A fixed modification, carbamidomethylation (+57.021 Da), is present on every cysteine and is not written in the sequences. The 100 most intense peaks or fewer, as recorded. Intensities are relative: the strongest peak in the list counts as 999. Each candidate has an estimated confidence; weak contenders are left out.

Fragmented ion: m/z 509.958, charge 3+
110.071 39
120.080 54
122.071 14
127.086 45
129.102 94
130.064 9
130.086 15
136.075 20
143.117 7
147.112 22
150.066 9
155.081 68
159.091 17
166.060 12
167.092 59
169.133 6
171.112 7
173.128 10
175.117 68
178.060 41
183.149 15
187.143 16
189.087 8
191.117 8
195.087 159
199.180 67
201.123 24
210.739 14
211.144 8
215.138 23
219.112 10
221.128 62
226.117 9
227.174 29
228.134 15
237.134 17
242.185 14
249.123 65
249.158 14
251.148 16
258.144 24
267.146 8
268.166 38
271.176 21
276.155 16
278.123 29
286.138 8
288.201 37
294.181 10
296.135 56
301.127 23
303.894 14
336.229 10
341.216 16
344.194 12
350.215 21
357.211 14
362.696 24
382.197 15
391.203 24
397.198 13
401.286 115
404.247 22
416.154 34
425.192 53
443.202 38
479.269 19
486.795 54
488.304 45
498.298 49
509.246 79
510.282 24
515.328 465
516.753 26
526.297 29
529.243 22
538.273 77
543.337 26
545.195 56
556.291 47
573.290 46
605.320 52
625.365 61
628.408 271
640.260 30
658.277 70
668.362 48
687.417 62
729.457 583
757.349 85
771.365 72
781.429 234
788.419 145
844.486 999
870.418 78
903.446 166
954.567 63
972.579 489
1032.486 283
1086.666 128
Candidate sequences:
1) GHTFLKDTLNLLR: high, 99%
Chemical formula: C69H114N20O19
Calculated monoisotopic mass: 1526.8569 Da
Matched intensity: 61%
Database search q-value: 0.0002
Source protein: 3-hydroxyisobutyryl-CoA hydrolase (PPAR00522_LOCUS14719, A0A7S0YNW8)
Residues: 285-297
Measured neutral mass: 1526.852 Da
Peaks accounted for: 110.071 is H immonium | 120.080 is F immonium | 167.092 is a2 | 175.117 is y1 | 187.143 is int(TL-28) | 195.087 is b2 | 199.180 is int(LL-28) | 215.138 is int(TL) | 221.128 is int(TF-28) | 227.174 is int(LL) | 228.134 is int(LN) | 242.185 is int(LK) | 249.123 is int(TF) | 271.176 is y2-17 | 278.123 is b3-18 | 288.201 is y2 | 296.135 is b3 | 341.216 is int(LNL) | 357.211 is int(LKD) | 391.203 is b7-18^2 | 401.286 is y3 | 425.192 is b4-18 | 443.202 is b4 | 486.795 is y8^2 | 498.298 is y4-17 | 515.328 is y4 | 538.273 is b5-18 | 543.337 is y9^2 | 556.291 is b5 | 628.408 is y5 | 729.457 is y6 | 844.486 is y7 | 954.567 is y8-18 | 972.579 is y8

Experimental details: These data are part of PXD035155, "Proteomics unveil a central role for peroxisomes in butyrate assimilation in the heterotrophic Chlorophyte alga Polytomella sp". Taxon: Polytomella sp. SAG 198.80. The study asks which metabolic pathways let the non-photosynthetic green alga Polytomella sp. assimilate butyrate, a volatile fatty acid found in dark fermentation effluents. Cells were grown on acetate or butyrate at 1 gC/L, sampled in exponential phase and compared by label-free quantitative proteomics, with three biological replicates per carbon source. Recorded for this sample: strain: SAG 198.80; material: cells; medium: HBP medium with butyrate (1 gC/L); time: exponential growth phase. Protease for the digest: trypsin. For these measurements the instrument was Q Exactive HF.